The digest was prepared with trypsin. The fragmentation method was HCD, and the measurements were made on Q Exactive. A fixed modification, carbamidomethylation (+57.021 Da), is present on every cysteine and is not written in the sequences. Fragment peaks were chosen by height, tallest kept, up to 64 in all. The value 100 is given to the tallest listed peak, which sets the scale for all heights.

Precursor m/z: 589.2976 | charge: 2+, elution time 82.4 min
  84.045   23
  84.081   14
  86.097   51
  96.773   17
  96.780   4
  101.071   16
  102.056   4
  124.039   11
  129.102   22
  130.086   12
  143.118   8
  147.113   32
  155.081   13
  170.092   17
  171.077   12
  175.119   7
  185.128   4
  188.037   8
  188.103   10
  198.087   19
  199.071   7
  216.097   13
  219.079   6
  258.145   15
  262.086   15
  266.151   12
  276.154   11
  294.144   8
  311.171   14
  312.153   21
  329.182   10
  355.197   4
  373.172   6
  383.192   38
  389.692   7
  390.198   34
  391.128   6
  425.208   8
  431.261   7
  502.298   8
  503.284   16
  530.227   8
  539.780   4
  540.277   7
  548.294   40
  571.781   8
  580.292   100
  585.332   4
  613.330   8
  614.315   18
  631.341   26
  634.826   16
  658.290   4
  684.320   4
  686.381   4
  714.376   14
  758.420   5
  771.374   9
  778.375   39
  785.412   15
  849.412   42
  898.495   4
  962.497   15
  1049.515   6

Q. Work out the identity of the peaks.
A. 147.113 is y1 +K, 276.154 is y2 +E, 390.198 is y3 +N, 503.284 is y4 +L, 631.341 is y5 +Q, 778.375 is y6 +M[Oxidation], 389.692 is y6 2+, 849.412 is y7 +A, 425.208 is y7 2+, 962.497 is y8 +L, 216.097 is b2 +QS, 329.182 is b3 +L, 129.102 is y1-H2O, 130.086 is y1-NH3, 258.145 is y2-H2O, 373.172 is y3-NH3, 613.330 is y5-H2O, 614.315 is y5-NH3, 714.376 is y6-CH4SO, 785.412 is y7-CH4SO, 898.495 is y8-CH4SO, 198.087 is b2-H2O, 199.071 is b2-NH3, 311.171 is b3-H2O, 312.153 is b3-NH3, 383.192 is b4-NH3, 530.227 is b5-NH3, 658.290 is b6-NH3, 771.374 is b7-NH3, 101.071 is a1, 188.103 is a2, 580.292 is parent-H2O 2+, 185.128 is internal LA, 219.079 is internal AM[Oxidation], 84.045 is immonium E-H2O, 84.081 is immonium K-NH3, 86.097 is immonium L/I, 102.056 is immonium E

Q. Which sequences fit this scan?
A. QSLAM[Oxidation]QLNEK
Certainty: 99%

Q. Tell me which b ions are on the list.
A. b2 and b3.

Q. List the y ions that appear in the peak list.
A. y1, y2, y3, y4, y5, y6, y7 and y8.

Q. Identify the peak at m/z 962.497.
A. You are looking at y8 at m/z 962.497, which corresponds to the last 8 residues (LAMQLNEK), charge 1+.